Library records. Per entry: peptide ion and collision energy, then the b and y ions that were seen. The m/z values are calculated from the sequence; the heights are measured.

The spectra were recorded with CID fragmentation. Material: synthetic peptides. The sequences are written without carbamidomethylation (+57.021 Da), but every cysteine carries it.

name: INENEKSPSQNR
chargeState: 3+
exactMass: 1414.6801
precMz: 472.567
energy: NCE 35
mz,Height,annotation
175.1190,3,y1
209.1139,2,y3++
228.1343,144,b2
252.6299,2,y4++
289.1619,16,y2
301.1562,292,y5++
344.6723,73,y6++
357.1768,48,b3
364.6823,7,b6++
408.7198,89,y7++
417.2205,56,y3
456.7247,11,b8++
500.2407,8,b9++
504.2525,70,y4
530.2625,205,y9++
564.2700,2,b10++
594.7838,602,y10++
600.2624,26,b5
601.3052,170,y5
621.2914,2,b11++
651.8053,999,y11++
688.3373,67,y6
728.3574,43,b6
815.3893,57,b7
816.4323,29,y7
912.4421,1,b8
945.4749,1,y8
999.4742,1,b9
1059.5178,1,y9

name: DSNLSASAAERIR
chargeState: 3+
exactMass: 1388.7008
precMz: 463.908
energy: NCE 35
mz,Height,annotation
175.1190,81,y1
203.0663,80,b2
222.6557,7,y3++
287.1770,4,y4++
288.2030,11,y2
317.1092,73,b3
322.6956,13,y5++
358.2141,28,y6++
401.7301,185,y7++
430.1932,155,b4
437.2487,516,y8++
480.7647,999,y9++
517.2253,37,b5
537.3067,321,y10++
588.2624,10,b6
594.3282,503,y11++
608.3018,8,b12++
637.8442,16,y12++
675.2944,3,b7
715.4210,4,y6
746.3315,2,b8
802.4530,1,y7
817.3687,1,b9
946.4113,1,b10
960.5221,1,y9

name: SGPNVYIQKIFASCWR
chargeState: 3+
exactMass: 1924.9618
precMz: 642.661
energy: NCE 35
mz,Height,annotation
181.1028,1,y2++
242.1135,11,b3
261.1181,8,y3++
304.6341,4,y4++
340.1527,29,y5++
356.1565,17,b4
361.1983,29,y2
413.6869,39,y6++
455.2249,202,b5
470.2289,20,y7++
494.2665,37,b9++
521.2289,72,y3
534.2764,79,y8++
550.8086,296,b10++
598.3057,95,y9++
608.2609,224,y4
618.2882,63,b6
624.3428,227,b11++
654.8477,105,y10++
659.8613,22,b12++
679.2980,332,y5
703.3774,37,b13++
731.3723,45,b7
736.3794,999,y11++
783.3927,28,b14++
785.9136,154,y12++
826.3665,508,y6
842.9351,98,y13++
859.4308,64,b8
876.4323,16,b15++
891.4614,119,y14++
919.9722,11,y15++
939.4506,50,y7
987.5258,53,b9
1067.5455,6,y8
1100.6099,36,b10
1195.6041,1,y9
1247.6783,3,b11
1308.6881,1,y10
1318.7155,2,b12

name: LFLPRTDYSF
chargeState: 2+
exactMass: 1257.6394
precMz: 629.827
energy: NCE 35
mz,Height,annotation
253.1183,103,y2
261.1598,446,b2
314.2025,2,b5++
374.2438,209,b3
394.6823,1,y6++
416.1816,23,y3
422.2398,1,b7++
443.2087,19,y7++
471.2966,6,b4
499.7507,296,y8++
503.7715,16,b8++
531.2086,5,y4
547.2875,171,b9++
573.2849,21,y9++
632.2562,1,y5
728.4454,15,b6
788.3574,16,y6
843.4723,47,b7
885.4101,999,y7
998.4942,406,y8
1006.5356,158,b8
1093.5676,130,b9
1145.5626,17,y9

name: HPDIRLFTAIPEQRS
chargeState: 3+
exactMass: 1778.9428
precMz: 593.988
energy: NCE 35
mz,Height,annotation
232.1186,1,b4++
235.1190,56,b2
260.1297,5,y4++
262.1510,5,y2
308.6561,73,y5++
310.1692,11,b5++
350.1459,31,b3
365.1981,6,y6++
390.2096,190,y3
400.7167,17,y7++
440.2454,16,b7++
451.2405,15,y8++
463.2299,20,b4
490.7693,30,b8++
519.2521,48,y4
526.2878,122,b9++
581.3168,10,y10++
582.8298,209,b10++
616.3049,306,y5
619.3311,14,b5
631.3562,14,b11++
659.3673,11,y11++
695.8775,50,b12++
715.9094,567,y12++
729.3890,26,y6
732.4152,9,b6
773.4229,212,y13++
800.4261,40,y7
821.9492,999,y14++
837.9573,41,b14++
879.4835,4,b7
901.4738,16,y8
1048.5422,4,y9
1051.5684,13,b9
1161.6262,6,y10
1164.6523,20,b10
1430.8114,1,y12

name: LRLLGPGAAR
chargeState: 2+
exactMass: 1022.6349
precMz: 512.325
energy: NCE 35
mz,Height,annotation
175.1190,180,y1
236.1373,33,y5++
246.1561,27,y2
264.6481,3,y6++
270.1924,239,b2
277.1947,3,b5++
317.1932,20,y3
321.1901,26,y7++
354.2318,22,b7++
374.2146,24,y4
383.2765,71,b3
389.7503,43,b8++
425.2689,17,b9++
455.7827,130,y9++
471.2674,264,y5
496.3606,198,b4
528.2889,636,y6
553.3820,134,b5
641.3729,477,y7
650.4348,23,b6
707.4563,98,b7
754.4570,999,y8
778.4934,267,b8
849.5305,432,b9
910.5581,3,y9

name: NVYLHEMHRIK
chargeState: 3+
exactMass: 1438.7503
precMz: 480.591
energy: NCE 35
mz,Height,annotation
147.1128,1,y1
214.1186,42,b2
260.1969,1,y2
277.1821,1,y4++
314.1661,1,b5++
342.7023,17,y5++
377.1819,16,b3
407.2236,4,y6++
416.2980,1,y3
475.7531,5,y7++
490.2660,2,b4
512.7371,2,b8++
532.2951,61,y8++
553.3569,5,y4
590.7877,3,b9++
613.8268,999,y9++
627.3250,1,b5
647.3297,7,b10++
663.3610,26,y10++
684.3974,3,y5
756.3675,5,b6
813.4399,2,y6
887.4080,1,b7
950.4989,1,y7

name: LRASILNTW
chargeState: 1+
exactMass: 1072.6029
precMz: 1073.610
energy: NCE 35
mz,Height,annotation
306.1448,28,y2
341.2296,92,b3
420.1878,47,y3
428.2616,104,b4
533.2719,42,y4
541.3456,227,b5
646.3559,14,y5
654.4297,318,b6
733.3879,129,y6
768.4727,700,b7
804.4250,33,y7
869.5203,999,b8
960.5261,129,y8

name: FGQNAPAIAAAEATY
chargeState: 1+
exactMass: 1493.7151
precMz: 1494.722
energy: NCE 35
mz,Height,annotation
447.1987,6,b4
483.2086,11,y4
518.2358,50,b5
554.2457,13,y5
615.2885,17,b6
625.2828,21,y6
686.3256,48,b7
696.3199,39,y7
799.4097,314,b8
809.4039,72,y8
870.4468,284,b9
880.4411,56,y9
941.4839,326,b10
977.4938,656,y10
1012.5211,419,b11
1048.5310,97,y11
1141.5636,677,b12
1162.5739,50,y12
1212.6007,858,b13
1290.6324,51,y13
1313.6484,999,b14
1347.6539,10,y14